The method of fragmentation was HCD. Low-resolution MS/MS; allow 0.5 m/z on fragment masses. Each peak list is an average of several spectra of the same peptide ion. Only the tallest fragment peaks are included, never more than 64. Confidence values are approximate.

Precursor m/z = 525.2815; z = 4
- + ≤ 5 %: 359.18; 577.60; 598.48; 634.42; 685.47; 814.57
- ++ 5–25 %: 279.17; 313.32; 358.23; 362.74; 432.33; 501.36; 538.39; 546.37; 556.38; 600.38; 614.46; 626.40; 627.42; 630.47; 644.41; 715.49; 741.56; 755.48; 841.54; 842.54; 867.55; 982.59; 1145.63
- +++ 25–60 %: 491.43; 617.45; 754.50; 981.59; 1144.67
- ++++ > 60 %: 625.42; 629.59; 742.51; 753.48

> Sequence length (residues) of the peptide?
19 residues.

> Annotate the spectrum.
- y6, 753.48
- b7-H2O, 625.42
- y10++, 629.59
- y9, 1144.67
- y8, 981.59
- y8++, 491.43
- y6 13C, 754.50
- b9, 841.54
- y9 13C, 1145.63
- b4, 358.23
- b6, 556.38
- y8 13C, 982.59
- b6-H2O, 538.39
- y3, 432.33
- y16+++, 600.38
- b9 13C, 842.54
- b4 13C, 359.18
- y5-H2O, 598.48

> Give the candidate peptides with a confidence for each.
{"SRGGPTSVVIYDIHALQER": "99%"}

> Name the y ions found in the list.
y3, y6, y8, y9, y10 and y16.

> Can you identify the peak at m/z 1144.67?
m/z: 1144.67 | Ion: y9 | Description: the last 9 residues (YDIHALQER), charge 1+

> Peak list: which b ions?
b4, b6 and b9.